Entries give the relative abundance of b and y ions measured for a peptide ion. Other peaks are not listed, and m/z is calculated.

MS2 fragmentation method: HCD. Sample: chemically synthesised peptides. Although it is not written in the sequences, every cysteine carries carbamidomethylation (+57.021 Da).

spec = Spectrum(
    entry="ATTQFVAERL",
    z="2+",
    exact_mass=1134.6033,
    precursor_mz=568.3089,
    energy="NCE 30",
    x=[132.102,173.092,288.203,294.179,402.198,417.246,431.743,482.267,488.283,502.762,532.790,549.267,587.351,648.335,734.420,862.478,963.526,1004.516],
    height=[40,190,90,20,40,100,30,80,530,20,10,60,640,20,1000,290,270,20],
    ion=["y1","b2","y2","y5++","b4","y3","y7++","y8++","y4","b9++","y9++","b5","y5","b6","y6","y7","y8","b9"]
)

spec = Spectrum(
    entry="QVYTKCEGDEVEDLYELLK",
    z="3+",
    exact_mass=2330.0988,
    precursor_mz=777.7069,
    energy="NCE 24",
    x=[147.113,228.134,260.197,373.281,391.198,492.245,502.324,511.774,541.235,561.308,605.756,655.290,665.387,683.343,719.811,833.867,856.390,893.498,909.413,920.438,966.435,970.961,979.920,1022.540,1052.493,1102.027,1121.609,1210.505,1250.651,1309.573,1365.678,1422.700,1711.773],
    height=[130,240,130,90,50,20,110,30,20,90,210,70,340,10,50,20,20,610,20,90,20,160,20,1000,810,70,240,70,90,10,30,50,10],
    ion=["y1","b2","y2","y3","b3","b4","y4","y8++","b9++","y9++","b10++","b11++","y5","y11++","b12++","b14++","y14++","y7","b7","y15++","b8","y16++","b16++","y8","y17++","y18++","y9","b10","y10","b11","y11","y12","y14"]
)

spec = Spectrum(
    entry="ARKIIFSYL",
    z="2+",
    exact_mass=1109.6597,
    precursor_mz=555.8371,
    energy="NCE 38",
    x=[132.102,228.146,235.166,291.708,295.165,356.240,365.242,382.197,408.758,469.325,490.290,529.266,582.409,729.477,816.509,979.572],
    height=[590,270,10,30,1000,390,50,30,110,720,50,10,840,630,650,200],
    ion=["y1","b2","b4++","b5++","y2","b3","b6++","y3","b7++","b4","b8++","y4","b5","b6","b7","b8"]
)

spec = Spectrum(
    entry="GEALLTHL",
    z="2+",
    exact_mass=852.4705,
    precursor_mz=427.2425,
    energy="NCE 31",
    x=[132.102,187.071,242.150,258.108,269.161,298.692,370.208,483.293,596.377,667.414],
    height=[50,1000,20,340,960,20,520,500,220,320],
    ion=["y1","b2","y4++","b3","y2","y5++","y3","y4","y5","y6"]
)

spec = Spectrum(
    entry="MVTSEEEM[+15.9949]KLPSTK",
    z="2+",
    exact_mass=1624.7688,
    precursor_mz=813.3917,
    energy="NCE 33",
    x=[147.113,231.116,248.160,332.164,335.193,432.245,545.329,647.813,747.871,820.460,949.502,1078.545,1081.454,1194.538,1207.588,1294.620,1395.667],
    height=[200,430,130,120,140,1000,200,160,70,90,80,120,60,140,80,80,260],
    ion=["y1","b2","y2","b3","y3","y4","y5","y11++","y13++","y7","y8","y9","b9","b10","y10","y11","y12"]
)

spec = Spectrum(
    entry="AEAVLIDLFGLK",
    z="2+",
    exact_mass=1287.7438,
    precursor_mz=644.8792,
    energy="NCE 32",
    x=[147.113,201.087,260.197,272.124,317.218,371.193,464.287,484.277,577.371,692.398,805.482,918.566,1017.634,1088.671],
    height=[50,950,30,1000,180,200,190,50,200,360,570,780,190,240],
    ion=["y1","b2","y2","b3","y3","b4","y4","b5","y5","y6","y7","y8","y9","y10"]
)